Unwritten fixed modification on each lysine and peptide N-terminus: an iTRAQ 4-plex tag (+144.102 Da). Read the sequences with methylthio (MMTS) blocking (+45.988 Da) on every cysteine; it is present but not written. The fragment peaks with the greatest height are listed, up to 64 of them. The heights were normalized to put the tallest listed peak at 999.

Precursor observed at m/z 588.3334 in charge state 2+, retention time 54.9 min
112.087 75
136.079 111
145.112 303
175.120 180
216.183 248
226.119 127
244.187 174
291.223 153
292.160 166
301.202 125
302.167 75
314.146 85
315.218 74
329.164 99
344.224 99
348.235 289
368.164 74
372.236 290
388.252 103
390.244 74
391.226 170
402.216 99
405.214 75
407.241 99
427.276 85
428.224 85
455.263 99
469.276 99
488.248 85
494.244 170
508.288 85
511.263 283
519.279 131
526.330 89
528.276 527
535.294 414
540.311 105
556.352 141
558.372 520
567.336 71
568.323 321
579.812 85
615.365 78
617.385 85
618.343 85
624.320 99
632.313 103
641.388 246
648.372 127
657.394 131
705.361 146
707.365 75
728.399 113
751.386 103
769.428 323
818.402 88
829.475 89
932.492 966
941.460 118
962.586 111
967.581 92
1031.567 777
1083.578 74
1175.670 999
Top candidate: VYQLPQAGR
P(correct): 98%
Runners-up: nothing close
Modified residues: only the fixed ones | Calculated mass: 1174.6580 Da | Error: -4.9 ppm | Matched intensity: 26% | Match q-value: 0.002 | Stretches of unproven order: P5-G8
Annotated peaks: y1 (175.120), y7 (769.428), y8 (932.492), b2 (407.241), b3 (535.294), b4 (648.372), y5-NH3 (511.263), b5-NH3 (728.399), a1 (216.183), prec-NH3 2+ (579.812), int. YQL (405.214), imm. R-NH3 (112.087), imm. Y (136.079)

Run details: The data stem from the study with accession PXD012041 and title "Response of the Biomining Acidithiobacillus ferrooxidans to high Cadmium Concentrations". Species: Acidithiobacillus ferrooxidans ATCC 53993. Sample conditions: strain: ATCC 53993; material: cells; itraq mix: control (114), adapted to 100 mM CdSO4 (115), 60 min shock in 75 mM CdSO4 (116). The protease here was trypsin. Mass spectrometer used: TripleTOF 5600.